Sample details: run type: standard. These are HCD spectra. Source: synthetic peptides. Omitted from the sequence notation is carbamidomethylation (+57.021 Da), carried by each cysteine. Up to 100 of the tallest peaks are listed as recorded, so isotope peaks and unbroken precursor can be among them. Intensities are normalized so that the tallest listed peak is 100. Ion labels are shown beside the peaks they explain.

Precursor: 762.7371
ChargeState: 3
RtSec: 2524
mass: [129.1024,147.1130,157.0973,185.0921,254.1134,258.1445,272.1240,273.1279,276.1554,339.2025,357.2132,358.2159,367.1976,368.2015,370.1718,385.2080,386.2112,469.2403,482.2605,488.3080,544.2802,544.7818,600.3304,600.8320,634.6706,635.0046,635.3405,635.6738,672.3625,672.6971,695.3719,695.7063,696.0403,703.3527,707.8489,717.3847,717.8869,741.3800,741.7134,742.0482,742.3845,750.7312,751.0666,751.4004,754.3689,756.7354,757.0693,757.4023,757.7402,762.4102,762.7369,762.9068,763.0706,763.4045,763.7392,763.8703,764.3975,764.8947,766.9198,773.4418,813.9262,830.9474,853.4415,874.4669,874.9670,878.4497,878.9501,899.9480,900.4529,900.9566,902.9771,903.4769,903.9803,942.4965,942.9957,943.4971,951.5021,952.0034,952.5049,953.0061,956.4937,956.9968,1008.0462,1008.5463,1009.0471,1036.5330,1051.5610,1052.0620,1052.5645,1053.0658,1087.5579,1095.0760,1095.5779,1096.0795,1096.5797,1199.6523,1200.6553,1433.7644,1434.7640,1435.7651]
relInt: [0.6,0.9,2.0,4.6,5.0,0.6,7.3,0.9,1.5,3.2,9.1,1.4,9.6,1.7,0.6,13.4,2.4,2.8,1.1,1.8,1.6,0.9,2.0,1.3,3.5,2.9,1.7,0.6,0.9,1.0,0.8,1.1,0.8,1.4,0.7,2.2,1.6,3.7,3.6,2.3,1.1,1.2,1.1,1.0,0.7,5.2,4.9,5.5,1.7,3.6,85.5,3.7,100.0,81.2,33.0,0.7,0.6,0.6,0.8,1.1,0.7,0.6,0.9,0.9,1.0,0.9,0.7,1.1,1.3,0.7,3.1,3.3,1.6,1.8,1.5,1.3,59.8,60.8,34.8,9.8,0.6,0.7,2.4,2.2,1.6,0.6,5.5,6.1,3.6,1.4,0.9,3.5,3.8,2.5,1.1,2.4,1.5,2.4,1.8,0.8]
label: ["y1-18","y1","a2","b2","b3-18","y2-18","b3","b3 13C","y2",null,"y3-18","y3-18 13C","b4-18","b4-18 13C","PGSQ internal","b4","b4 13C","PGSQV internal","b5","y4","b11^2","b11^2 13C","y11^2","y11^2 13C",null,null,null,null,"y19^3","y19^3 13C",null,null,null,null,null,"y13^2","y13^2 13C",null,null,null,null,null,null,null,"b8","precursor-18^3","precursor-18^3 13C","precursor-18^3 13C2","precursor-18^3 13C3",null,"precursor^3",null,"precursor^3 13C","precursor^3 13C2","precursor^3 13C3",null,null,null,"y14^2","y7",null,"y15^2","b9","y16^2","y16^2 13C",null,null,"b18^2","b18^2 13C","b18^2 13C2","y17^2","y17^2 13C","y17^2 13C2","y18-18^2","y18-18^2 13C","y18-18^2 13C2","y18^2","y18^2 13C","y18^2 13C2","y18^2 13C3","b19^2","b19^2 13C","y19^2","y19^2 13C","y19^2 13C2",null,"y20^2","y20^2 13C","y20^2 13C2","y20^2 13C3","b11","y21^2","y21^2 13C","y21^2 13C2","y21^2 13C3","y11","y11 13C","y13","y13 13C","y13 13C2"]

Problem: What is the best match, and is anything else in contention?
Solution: PSSLPGSQVPHPTLDAVDLVEK
Probability correct: 0.99
Alternatives: -